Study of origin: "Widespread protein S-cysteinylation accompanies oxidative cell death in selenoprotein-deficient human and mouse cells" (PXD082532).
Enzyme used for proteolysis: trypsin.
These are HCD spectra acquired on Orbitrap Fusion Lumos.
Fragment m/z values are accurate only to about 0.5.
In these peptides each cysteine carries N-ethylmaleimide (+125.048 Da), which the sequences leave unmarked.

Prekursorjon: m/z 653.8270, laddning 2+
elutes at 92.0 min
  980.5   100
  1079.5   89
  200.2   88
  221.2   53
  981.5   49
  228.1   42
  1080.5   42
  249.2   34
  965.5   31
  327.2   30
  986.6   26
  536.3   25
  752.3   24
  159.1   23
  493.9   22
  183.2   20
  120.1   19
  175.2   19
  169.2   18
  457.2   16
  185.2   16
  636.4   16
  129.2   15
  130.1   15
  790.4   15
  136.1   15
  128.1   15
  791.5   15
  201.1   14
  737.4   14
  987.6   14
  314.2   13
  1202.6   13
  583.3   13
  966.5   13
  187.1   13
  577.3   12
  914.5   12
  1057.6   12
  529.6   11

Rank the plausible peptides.
1. NLVCTDLFTR (confidence 0.99)

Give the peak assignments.
120.1 -> F immonium, 175.2 -> y1, 200.2 -> a2, 228.1 -> b2, 327.2 -> b3, 536.3 -> y4, 752.3 -> y6, 980.5 -> y7, 981.5 -> y7 M+1, 1079.5 -> y8, 1080.5 -> y8 M+1

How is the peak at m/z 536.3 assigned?
The identity of the m/z 536.3 peak is y4: the last 4 residues (LFTR), charge 1+.

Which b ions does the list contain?
b2 and b3.